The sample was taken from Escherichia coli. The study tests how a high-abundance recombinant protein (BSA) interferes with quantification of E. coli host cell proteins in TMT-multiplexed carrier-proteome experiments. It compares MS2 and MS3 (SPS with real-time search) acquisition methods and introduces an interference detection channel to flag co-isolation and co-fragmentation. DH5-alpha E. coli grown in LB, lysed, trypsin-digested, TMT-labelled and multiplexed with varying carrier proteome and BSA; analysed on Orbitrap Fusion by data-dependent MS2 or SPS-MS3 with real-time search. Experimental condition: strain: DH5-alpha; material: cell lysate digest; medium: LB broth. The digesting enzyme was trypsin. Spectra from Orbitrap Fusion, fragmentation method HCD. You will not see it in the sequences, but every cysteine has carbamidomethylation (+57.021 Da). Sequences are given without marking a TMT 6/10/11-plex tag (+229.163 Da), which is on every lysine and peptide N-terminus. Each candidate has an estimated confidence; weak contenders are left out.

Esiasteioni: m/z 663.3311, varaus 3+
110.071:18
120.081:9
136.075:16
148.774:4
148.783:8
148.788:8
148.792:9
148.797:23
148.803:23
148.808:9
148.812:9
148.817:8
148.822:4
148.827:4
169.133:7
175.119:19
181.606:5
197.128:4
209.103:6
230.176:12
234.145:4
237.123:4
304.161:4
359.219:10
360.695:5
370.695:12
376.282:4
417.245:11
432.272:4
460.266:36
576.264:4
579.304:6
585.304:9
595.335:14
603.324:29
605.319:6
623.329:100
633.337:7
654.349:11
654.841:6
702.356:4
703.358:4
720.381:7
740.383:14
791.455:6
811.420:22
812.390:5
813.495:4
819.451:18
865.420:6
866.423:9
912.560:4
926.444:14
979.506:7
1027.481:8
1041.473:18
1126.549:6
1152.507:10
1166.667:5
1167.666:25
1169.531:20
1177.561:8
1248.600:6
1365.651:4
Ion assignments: 175.119 -> y1 +R, 304.161 -> y2 +E, 417.245 -> y3 +L, 603.324 -> y4 +W, 740.383 -> y5 +H, 370.695 -> y5²⁺, 811.420 -> y6 +A, 926.444 -> y7 +D, 1041.473 -> y8 +D, 1169.531 -> y9 +Q, 1365.651 -> y11 +PV, 623.329 -> b3 +ETY, 720.381 -> b4 +P, 819.451 -> b5 +V, 1177.561 -> b8 +QDD, 1248.600 -> b9 +A, 1152.507 -> y9-NH3, 576.264 -> y9-H2O²⁺, 605.319 -> b3-H2O, 595.335 -> a3, 169.133 -> internal-PV-CO, 197.128 -> internal-PV, 209.103 -> internal-AH, 110.071 -> imm(H), 136.075 -> imm(Y)
Possible identities:
* ETYPVQDDAHWLER (0.99)
Mass error: +3.8 ppm; Bonds covered: 11 of 13; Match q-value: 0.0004; Protein: Altronate oxidoreductase (uxaB, P0A6L8); Position in protein: 407-420; Species: Escherichia coli; Specificity: one end was not made by the enzyme